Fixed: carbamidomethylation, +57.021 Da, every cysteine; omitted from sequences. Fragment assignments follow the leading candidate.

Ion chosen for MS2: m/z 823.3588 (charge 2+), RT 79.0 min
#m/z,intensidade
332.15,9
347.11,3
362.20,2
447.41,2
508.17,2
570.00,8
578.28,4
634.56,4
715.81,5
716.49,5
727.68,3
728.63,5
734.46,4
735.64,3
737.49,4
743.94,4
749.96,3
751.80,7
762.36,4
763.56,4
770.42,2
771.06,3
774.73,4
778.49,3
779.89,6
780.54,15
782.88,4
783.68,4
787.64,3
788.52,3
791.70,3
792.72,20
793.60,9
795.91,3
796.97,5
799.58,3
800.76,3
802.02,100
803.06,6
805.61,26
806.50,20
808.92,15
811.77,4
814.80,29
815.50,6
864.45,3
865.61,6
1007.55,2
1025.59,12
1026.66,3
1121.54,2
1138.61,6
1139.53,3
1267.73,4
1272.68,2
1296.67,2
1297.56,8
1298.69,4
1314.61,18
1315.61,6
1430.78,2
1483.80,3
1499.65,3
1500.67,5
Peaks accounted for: [(332.15, "y3 +GQK"), (447.41, "y4 +D"), (578.28, "y5 +M"), (734.46, "y6 +R"), (865.61, "y7 +M"), (1025.59, "y8 +C"), (1138.61, "y9 +L"), (570.00, "y9++"), (1267.73, "y10 +E"), (634.56, "y10++"), (1430.78, "y11 +Y"), (508.17, "b4"), (1314.61, "b10"), (1499.65, "b12 +GQ"), (1007.55, "y8-H2O"), (1121.54, "y9-NH3"), (1483.80, "y12-H2O"), (1296.67, "b10-H2O"), (1297.56, "b10-NH3"), (1026.66, "y8 isotope"), (1139.53, "y9 isotope"), (1298.69, "b10-NH3 isotope"), (1315.61, "b10 isotope")]
Top hit: [Carbamyl]-TAYELCMRMDGQK - 85%
Modifications: carbamylation on the N-terminus
Theoretical neutral mass: 1644.7058 Da
Error: -1.7 ppm
Explained intensity: 25%
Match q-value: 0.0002
From protein: Antilisterial bacteriocin subtilosin biosynthesis protein AlbA (albA, P71011)
Position in protein: 47-59

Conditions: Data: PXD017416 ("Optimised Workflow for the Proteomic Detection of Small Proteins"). The material is from Bacillus subtilis subsp. subtilis str. 168. Recorded for this sample: strain: 168 trp+; material: cells; extract: Lys-C digest; method: LTQ Orbitrap Elite, CID. Frag. method: CID. Fragment m/z values are accurate only to about 0.5.